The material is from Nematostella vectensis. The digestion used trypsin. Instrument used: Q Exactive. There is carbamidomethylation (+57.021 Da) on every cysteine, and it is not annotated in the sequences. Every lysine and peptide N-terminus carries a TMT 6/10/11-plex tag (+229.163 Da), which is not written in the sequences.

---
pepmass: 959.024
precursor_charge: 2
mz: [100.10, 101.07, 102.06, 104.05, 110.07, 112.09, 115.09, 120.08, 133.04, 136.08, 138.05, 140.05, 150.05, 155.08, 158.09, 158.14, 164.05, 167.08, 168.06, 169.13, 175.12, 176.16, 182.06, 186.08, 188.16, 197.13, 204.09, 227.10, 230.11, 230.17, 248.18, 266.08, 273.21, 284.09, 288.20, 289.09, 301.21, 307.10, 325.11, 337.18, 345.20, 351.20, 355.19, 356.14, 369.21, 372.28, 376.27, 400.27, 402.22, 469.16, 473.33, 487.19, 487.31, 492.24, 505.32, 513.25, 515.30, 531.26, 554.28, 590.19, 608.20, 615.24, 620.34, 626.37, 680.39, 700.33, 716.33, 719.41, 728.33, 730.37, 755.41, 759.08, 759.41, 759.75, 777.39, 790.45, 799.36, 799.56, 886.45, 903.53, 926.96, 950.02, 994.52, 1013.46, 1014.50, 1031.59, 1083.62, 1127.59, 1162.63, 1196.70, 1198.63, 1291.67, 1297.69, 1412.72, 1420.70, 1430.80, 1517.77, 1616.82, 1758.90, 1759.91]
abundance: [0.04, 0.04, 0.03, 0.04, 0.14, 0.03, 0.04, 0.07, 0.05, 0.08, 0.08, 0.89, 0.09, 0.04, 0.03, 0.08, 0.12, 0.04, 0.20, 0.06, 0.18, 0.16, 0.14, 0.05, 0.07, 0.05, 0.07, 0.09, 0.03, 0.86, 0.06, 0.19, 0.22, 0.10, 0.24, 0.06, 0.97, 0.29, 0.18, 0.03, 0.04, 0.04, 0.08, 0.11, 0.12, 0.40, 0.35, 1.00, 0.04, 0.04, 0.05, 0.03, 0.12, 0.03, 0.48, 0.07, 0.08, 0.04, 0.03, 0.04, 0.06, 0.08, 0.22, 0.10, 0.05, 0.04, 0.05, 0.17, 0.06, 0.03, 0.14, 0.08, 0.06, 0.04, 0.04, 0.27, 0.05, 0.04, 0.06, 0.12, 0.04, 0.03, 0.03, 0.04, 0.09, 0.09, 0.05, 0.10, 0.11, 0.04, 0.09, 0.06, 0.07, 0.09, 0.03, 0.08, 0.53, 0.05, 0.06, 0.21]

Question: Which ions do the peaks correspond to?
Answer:
| m/z | ion |
|---|---|
| 376.27 | y1 |
| 505.32 | y2 |
| 620.34 | y3 |
| 719.41 | y4 |
| 790.45 | y5 |
| 903.53 | y6 |
| 1031.59 | y7 |
| 1162.63 | y8 |
| 1291.67 | y9 |
| 1420.70 | y10 |
| 1517.77 | y11 |
| 1616.82 | y12 |
| 301.21 | b1 |
| 400.27 | b2 |
| 626.37 | b4 |
| 755.41 | b5 |
| 886.45 | b6 |
| 1014.50 | b7 |
| 1127.59 | b8 |
| 1198.63 | b9 |
| 1297.69 | b10 |
| 1412.72 | b11 |
| 487.31 | y2-H2O |
| 273.21 | a1 |
| 372.28 | a2 |
| 950.02 | p-H2O(2+) |
| 169.13 | internal VP-CO |
| 197.13 | internal VP |
| 227.10 | internal PE |
| 356.14 | internal PEE |
| 487.19 | internal PEEM |
| 615.24 | internal PEEMQ |
| 728.33 | internal PEEMQL |
| 101.07 | Q immonium |
| 102.06 | E immonium |
| 104.05 | M immonium |
| 230.17 | cleaved tag |

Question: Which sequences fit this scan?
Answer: AVPEEMQLAVDEK (prob. 0.99)

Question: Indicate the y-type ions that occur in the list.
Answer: y1, y2, y3, y4, y5, y6, y7, y8, y9, y10, y11 and y12.

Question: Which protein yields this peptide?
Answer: Dihydropyrimidine dehydrogenase [NADP(+)] (NEMVEDRAFT_v1g190441, A7SJG5), residues 372 to 384.